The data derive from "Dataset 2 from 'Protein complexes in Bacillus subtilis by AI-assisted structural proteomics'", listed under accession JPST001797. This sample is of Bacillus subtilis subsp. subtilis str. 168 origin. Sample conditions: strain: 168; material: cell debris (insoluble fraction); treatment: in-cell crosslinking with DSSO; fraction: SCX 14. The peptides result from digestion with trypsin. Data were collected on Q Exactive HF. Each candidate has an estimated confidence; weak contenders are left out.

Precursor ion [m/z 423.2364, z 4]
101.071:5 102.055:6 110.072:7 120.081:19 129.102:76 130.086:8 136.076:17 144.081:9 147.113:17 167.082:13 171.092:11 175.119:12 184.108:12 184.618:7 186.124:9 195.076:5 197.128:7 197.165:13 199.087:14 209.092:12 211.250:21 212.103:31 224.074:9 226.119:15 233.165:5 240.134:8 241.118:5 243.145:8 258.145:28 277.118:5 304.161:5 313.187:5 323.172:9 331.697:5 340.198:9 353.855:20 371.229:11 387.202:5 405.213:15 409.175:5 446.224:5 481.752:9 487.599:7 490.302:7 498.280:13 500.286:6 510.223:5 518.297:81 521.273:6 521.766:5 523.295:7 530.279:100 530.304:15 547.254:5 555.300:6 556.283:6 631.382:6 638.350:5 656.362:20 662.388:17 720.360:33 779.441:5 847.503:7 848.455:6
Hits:
1. KEFLLPNKPLTM(ox)DK | 0.99
Chemical formula: C77H128N18O22S | Precursor error: -0.4 ppm | Share of listed intensity explained: 65% | Backbone bonds with an ion: 10 of 13 | Protein's organism: Bacillus subtilis | Order not fixed by the main ion series: K1-E2, P9-L10, M12-D13
Fragment annotation: 102.055 is Imm-E; 120.081 is Imm-F; 129.102 is y1-H2O; 130.086 is y1-NH3; 147.113 is y1; 184.108 is internal PN-CO; 212.103 is internal PN; 240.134 is b2-H2O; 241.118 is b2-NH3; 243.145 is internal NK; 258.145 is b2; 277.118 is internal EF; 340.198 is internal PNK; 353.855 is y9+++; 387.202 is b3-H2O; 405.213 is b3; 409.175 is y3; 446.224 is y4-CH4SO; 481.752 is y8++; 490.302 is a4; 498.280 is y9-CH4SO++; 500.286 is b4-H2O; 510.223 is y4; 518.297 is b4; 521.766 is y9-NH3++; 530.279 is y9++; 631.382 is b5; 656.362 is y6-CH4SO; 720.360 is y6; 848.455 is y7